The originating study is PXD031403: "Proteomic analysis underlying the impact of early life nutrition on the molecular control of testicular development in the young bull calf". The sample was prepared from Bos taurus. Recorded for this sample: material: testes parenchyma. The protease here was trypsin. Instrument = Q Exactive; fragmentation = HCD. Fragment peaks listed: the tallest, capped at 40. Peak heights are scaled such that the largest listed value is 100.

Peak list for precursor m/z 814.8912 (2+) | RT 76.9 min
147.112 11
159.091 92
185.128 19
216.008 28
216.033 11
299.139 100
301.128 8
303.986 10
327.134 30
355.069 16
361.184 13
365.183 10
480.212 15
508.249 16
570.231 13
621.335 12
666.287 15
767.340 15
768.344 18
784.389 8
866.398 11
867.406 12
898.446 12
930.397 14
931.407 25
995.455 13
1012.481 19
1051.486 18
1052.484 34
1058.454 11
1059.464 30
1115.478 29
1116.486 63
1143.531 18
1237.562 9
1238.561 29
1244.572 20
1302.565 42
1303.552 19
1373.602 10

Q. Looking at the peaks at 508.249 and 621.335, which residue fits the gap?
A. Observed difference: 113.086. Matching residue: leucine or isoleucine (L/I). Residue mass: 113.084.

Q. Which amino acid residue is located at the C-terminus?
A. Arginine, symbol R.

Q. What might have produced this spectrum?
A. IAAETMNNYLFGER - firm, 99%

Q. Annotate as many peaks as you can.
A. 185.128 b2 | 361.184 y3 | 508.249 y4 | 621.335 y5 | 784.389 y6 | 898.446 y7 | 995.455 y8-NH3 | 1012.481 y8 | 1143.531 y9 | 1244.572 y10 | 1373.602 y11

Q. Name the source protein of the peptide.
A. MKI67 FHA domain-interacting nucleolar phosphoprotein (NIFK, Q3SZM1), residues 101 to 114.